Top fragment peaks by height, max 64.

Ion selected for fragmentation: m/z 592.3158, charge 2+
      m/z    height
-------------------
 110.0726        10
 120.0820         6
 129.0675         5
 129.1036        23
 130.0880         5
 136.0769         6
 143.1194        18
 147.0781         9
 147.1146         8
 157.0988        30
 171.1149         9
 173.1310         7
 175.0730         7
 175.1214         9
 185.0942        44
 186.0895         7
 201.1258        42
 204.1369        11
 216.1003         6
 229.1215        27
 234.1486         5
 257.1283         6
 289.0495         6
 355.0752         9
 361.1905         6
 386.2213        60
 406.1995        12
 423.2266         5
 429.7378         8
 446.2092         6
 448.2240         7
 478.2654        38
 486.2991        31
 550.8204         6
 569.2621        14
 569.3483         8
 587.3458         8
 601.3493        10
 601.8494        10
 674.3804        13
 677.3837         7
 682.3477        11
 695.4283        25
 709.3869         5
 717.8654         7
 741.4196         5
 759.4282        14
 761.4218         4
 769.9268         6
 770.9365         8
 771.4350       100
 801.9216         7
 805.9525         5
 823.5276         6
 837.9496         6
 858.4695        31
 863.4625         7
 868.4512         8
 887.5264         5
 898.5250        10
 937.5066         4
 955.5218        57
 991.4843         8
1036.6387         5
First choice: VEPSPSTPLEK
Reliability: secure
Next best: -
Molecular formula: C52H86N12O19
Error: +3.2 ppm
Cleavages seen: 7 of 10
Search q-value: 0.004
Species: Drosophila melanogaster
Fragment assignments:
  147.1146 y1
  486.2991 y4
  587.3458 y5
  674.3804 y6
  771.4350 y7
  386.2213 y7^2+
  858.4695 y8
  429.7378 y8^2+
  955.5218 y9
  478.2654 y9^2+
  229.1215 b2
  129.1036 y1-H2O
  130.0880 y1-NH3
  937.5066 y9-H2O
  201.1258 a2
  157.0988 PS-CO internal
  185.0942 PS internal

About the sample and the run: Species sampled: Drosophila melanogaster. S2 cells transfected with HA- or Flag-tagged Gox; RIPA lysis; immunoprecipitation with antibody magnetic beads; digestion; nanoLC C18 with LTQ-Orbitrap Velos Pro (CID, experiment 1) or Orbitrap Eclipse with Aurora column (HCD, experiments 2-3), data-dependent. Conditions of this sample: strain: Schneider 2 (S2) cells; material: cultured cells; medium: Sf-900II serum-free medium. Proteolysis was carried out with trypsin.